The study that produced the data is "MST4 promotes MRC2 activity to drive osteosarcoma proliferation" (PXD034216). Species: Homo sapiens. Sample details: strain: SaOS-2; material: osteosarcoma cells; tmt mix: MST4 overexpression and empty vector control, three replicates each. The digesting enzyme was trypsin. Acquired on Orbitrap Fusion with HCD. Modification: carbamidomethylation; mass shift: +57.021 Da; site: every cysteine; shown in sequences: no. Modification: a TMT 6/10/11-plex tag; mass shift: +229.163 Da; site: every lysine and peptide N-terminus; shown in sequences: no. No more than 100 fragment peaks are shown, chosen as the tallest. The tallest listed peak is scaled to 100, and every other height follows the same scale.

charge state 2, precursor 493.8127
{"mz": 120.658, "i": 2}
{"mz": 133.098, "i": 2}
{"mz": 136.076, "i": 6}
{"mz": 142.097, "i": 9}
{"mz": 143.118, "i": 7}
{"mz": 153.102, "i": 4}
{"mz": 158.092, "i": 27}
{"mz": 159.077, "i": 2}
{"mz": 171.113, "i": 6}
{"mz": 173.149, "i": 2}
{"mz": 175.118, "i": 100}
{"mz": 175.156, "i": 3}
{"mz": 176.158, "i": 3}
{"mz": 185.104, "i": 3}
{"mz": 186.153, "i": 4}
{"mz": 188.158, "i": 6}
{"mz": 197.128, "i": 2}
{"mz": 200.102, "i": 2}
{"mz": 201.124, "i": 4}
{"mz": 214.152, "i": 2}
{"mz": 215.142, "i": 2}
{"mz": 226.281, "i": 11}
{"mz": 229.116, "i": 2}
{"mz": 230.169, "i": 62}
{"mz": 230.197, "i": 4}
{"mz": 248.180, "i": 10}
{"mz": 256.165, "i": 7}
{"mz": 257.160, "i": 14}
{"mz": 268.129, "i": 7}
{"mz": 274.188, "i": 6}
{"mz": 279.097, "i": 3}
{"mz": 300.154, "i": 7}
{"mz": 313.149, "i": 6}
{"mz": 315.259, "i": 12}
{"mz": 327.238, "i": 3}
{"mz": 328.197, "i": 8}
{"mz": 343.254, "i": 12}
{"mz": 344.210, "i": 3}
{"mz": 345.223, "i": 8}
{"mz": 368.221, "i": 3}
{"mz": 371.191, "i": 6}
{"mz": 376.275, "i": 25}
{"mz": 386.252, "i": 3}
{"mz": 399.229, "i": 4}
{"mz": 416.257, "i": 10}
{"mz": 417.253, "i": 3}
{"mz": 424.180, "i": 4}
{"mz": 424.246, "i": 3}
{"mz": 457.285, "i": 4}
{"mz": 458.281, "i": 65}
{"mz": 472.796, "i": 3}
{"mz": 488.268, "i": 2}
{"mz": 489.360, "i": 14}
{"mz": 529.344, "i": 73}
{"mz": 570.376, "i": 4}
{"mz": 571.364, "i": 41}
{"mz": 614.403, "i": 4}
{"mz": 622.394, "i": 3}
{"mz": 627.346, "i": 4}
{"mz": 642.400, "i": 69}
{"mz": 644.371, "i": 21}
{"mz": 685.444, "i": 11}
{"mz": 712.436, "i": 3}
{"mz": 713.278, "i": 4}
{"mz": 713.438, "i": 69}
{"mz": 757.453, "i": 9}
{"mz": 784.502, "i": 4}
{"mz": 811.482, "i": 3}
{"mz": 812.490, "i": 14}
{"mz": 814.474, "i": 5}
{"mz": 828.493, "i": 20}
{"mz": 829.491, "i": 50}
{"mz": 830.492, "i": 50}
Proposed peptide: LDIAAVR [confident, 99%]
Mods: only the fixed ones
Observed mass: 985.611 Da
Matched peaks: int AV-CO at 143.12 | y1-NH3 at 158.09 | int AV at 171.11 | y1 at 175.12 | int DI-CO at 201.12 | int DI at 229.12 | cleaved tag at 230.17 | int IAA at 256.17 | y2-NH3 at 257.16 | y2 at 274.19 | int DIA at 300.15 | a1 at 315.26 | y3-NH3 at 328.20 | b1 at 343.25 | y3 at 345.22 | int DIAA at 371.19 | y4 at 416.26 | b2 at 458.28 | y5 at 529.34 | b3 at 571.36 | a4 at 614.40 | y6-NH3 at 627.35 | b4 at 642.40 | y6 at 644.37 | a5 at 685.44 | b5 at 713.44